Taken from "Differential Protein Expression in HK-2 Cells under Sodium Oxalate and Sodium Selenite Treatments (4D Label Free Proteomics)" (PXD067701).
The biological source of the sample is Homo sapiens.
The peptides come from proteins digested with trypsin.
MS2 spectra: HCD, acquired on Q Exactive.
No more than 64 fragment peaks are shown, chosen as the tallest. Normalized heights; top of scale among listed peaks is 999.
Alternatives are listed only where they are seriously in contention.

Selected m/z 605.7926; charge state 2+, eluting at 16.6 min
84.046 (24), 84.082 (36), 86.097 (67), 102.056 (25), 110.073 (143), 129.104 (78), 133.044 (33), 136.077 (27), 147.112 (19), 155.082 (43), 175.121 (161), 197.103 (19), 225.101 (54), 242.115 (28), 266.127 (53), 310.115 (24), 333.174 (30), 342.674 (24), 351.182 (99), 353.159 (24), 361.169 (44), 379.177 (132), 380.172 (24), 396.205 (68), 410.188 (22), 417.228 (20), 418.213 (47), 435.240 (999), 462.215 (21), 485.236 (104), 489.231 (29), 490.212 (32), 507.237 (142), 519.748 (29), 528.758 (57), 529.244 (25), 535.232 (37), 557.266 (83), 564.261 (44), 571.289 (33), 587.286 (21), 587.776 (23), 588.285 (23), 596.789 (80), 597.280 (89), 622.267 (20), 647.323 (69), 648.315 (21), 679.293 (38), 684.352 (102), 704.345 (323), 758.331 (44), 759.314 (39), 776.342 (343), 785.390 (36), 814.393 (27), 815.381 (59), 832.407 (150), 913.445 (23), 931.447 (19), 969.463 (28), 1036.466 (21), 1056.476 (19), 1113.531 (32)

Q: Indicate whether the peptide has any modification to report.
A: No, nothing to report.

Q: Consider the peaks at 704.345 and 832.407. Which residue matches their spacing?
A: Here the gap is 128.062, a match for glutamine (Q) with its residue mass of 128.059.

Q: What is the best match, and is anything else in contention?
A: PGSHQGPDPYR
Estimated confidence: 99%

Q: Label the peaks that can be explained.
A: imm Q-NH3 at 84.046; imm H at 110.073; imm Y at 136.077; b2 at 155.082; y1 at 175.121; internal-SH at 225.101; b3 at 242.115; internal-HQ at 266.127; a4 at 351.182; internal-SHQ at 353.159; b4-H2O at 361.169; b4 at 379.177; y3-H2O at 417.228; y3-NH3 at 418.213; y3 at 435.240; y8²⁺ at 485.236; b5-H2O at 489.231; b5-NH3 at 490.212; b5 at 507.237; y9-H2O²⁺ at 519.748; y9²⁺ at 528.758; y10²⁺ at 557.266; b6 at 564.261; parent-H2O²⁺ at 596.789; parent-NH3²⁺ at 597.280; y5 at 647.323; y6 at 704.345; b8-H2O at 758.331; b8-NH3 at 759.314; b8 at 776.342; y7-H2O at 814.393; y7-NH3 at 815.381; y7 at 832.407; y8 at 969.463; b10 at 1036.466; y10 at 1113.531

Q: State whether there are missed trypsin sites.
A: None.

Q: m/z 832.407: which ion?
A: Ion y7 is the peak at m/z 832.407: the last 7 residues (QGPDPYR), charge 1+.

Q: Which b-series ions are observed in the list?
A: b2, b3, b4, b5, b6, b8 and b10.

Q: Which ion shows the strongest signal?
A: Ion: y3. m/z: 435.240. Corresponds to the last 3 residues (PYR), charge 1+.